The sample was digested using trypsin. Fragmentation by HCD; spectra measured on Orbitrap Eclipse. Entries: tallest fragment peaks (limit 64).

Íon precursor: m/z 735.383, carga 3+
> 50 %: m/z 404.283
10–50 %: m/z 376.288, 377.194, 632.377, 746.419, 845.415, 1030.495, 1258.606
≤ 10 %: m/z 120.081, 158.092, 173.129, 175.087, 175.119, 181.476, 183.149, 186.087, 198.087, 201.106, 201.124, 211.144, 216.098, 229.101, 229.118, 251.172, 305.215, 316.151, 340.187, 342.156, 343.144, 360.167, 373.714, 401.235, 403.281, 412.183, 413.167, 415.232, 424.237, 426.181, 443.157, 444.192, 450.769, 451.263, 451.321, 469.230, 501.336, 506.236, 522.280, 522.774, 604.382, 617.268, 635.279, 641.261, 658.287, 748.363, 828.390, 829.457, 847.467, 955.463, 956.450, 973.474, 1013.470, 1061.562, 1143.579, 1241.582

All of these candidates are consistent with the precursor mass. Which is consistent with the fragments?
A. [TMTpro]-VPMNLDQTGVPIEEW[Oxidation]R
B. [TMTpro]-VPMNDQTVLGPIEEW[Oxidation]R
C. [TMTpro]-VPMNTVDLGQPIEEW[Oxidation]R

It is C, [TMTpro]-VPMNTVDLGQPIEEW[Oxidation]R. The b and y ion matches total 10 for A, 10 for B and 16 for C.

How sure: probable, 90%
Fragment ions: {"404.283": "b1", "845.415": "y6", "632.377": "b3", "1030.495": "y8", "376.288": "a1", "746.419": "b4", "377.194": "y2", "1258.606": "y10", "183.149": "int. PI-28", "201.124": "int. TV", "305.215": "tag ion", "635.279": "y4", "175.119": "y1", "506.236": "y3", "343.144": "int. PMN", "1143.579": "y9", "829.457": "b5-18", "847.467": "b5", "1061.562": "b7", "198.087": "int. NT-18", "360.167": "y2-17", "748.363": "y5", "828.390": "y6-17", "340.187": "int. PIE", "211.144": "int. PI", "658.287": "int. PMNTVD", "604.382": "a3", "469.230": "int. PIEE", "956.450": "y7-17", "216.098": "int. NT", "229.118": "int. DL", "973.474": "y7", "173.129": "int. TV-28", "1013.470": "y8-17", "316.151": "int. TVD", "158.092": "y1-17", "229.101": "int. PM", "186.087": "int. GQ", "444.192": "int. PMNT", "1241.582": "y10-17", "201.106": "int. PM-28", "501.336": "b2", "617.268": "y4-18", "955.463": "y7-18"}